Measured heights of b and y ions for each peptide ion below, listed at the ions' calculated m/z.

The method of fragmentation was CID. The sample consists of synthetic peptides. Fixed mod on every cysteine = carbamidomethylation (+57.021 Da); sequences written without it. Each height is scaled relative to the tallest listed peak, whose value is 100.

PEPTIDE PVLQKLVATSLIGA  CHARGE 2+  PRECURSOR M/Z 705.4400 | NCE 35
197.128 1 b2
260.160 14 y3
310.213 8 b3
373.245 8 y4
425.281 2 b8 2+
438.271 12 b4
460.277 24 y5
475.805 3 b9 2+
519.321 17 b10 2+
561.324 32 y6
566.366 11 b5
575.863 100 b11 2+
607.379 10 y12 2+
632.361 94 y7
632.405 94 b12 2+
660.916 93 b13 2+
679.450 26 b6
731.430 10 y8
778.519 94 b7
844.514 7 y9
849.556 53 b8
950.603 68 b9
972.609 8 y10
1037.635 10 b10
1100.667 8 y11
1150.719 36 b11
1213.751 11 y12
1263.803 1 b12
1320.825 1 b13

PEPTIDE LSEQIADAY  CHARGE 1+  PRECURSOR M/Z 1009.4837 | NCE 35
330.166 1 b3
368.145 1 y3
439.182 1 y4
458.225 8 b4
552.266 4 y5
571.309 17 b5
642.346 20 b6
680.325 5 y6
757.373 34 b7
809.368 2 y7
828.410 100 b8
896.400 1 y8

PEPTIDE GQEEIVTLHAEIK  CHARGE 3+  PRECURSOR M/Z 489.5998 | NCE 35
147.113 1 y1
186.087 8 b2
195.123 1 y3 2+
260.197 5 y2
299.171 1 y5 2+
315.130 2 b3
355.713 1 y6 2+
389.239 1 y3
406.237 7 y7 2+
444.173 1 b4
455.771 7 y8 2+
460.277 1 y4
504.261 1 b9 2+
512.313 9 y9 2+
557.257 1 b5
576.835 19 y10 2+
597.336 2 y5
604.301 2 b11 2+
641.356 100 y11 2+
656.325 1 b6
705.385 1 y12 2+
710.420 1 y6
757.373 1 b7
811.467 1 y7
870.457 1 b8
910.536 1 y8
1007.516 1 b9
1023.620 1 y9
1078.553 1 b10